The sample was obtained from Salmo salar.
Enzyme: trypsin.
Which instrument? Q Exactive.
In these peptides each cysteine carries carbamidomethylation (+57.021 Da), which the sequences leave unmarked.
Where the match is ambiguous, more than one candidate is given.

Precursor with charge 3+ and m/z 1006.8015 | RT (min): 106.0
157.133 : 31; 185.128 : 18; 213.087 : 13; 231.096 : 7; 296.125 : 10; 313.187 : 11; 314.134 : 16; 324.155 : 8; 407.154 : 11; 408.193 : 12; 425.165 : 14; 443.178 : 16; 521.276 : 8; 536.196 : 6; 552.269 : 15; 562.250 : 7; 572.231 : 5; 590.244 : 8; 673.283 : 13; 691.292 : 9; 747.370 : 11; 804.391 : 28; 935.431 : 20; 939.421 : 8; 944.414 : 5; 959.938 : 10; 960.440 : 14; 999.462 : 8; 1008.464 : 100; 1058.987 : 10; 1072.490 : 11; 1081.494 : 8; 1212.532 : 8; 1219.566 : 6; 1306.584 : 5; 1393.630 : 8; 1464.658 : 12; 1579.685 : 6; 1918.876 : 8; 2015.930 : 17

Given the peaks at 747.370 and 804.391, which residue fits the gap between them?
gap=57.021; residue=glycine (G); residue mass=57.021

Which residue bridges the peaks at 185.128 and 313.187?
The gap equals 128.059 and corresponds to glutamine (Q), which has a residue mass of 128.059.

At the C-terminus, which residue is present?
Residue: lysine (K).

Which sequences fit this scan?
AIQPDTEFTPPELDASSFHMGPELCTK, 99%

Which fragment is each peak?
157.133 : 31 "a2"; 185.128 : 18 "b2"; 213.087 : 13 "int. PD"; 231.096 : 7 "int. TE"; 296.125 : 10 "int. PDT-18"; 313.187 : 11 "b3"; 314.134 : 16 "int. PDT"; 324.155 : 8 "int. PPE"; 407.154 : 11 "?"; 408.193 : 12 "y3"; 425.165 : 14 "?"; 443.178 : 16 "int. PDTE"; 521.276 : 8 "y4"; 536.196 : 6 "?"; 552.269 : 15 "int. PPELD"; 562.250 : 7 "?"; 572.231 : 5 "?"; 590.244 : 8 "int. PDTEF"; 673.283 : 13 "?"; 691.292 : 9 "int. PDTEFT"; 747.370 : 11 "y6"; 804.391 : 28 "y7"; 935.431 : 20 "y8"; 939.421 : 8 "?"; 944.414 : 5 "?"; 959.938 : 10 "y17^2+"; 960.440 : 14 "y17^2+ iso1"; 999.462 : 8 "y18-18^2+"; 1008.464 : 100 "y18^2+"; 1058.987 : 10 "y19^2+"; 1072.490 : 11 "y9"; 1081.494 : 8 "?"; 1212.532 : 8 "?"; 1219.566 : 6 "y10"; 1306.584 : 5 "y11"; 1393.630 : 8 "y12"; 1464.658 : 12 "y13"; 1579.685 : 6 "y14"; 1918.876 : 8 "y17"; 2015.930 : 17 "y18"

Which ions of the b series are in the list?
b2 and b3.

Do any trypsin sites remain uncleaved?
Count: 0.

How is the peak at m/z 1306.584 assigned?
m/z 1306.584 represents y11, namely the last 11 residues (SFHMGPELCTK), charge 1+.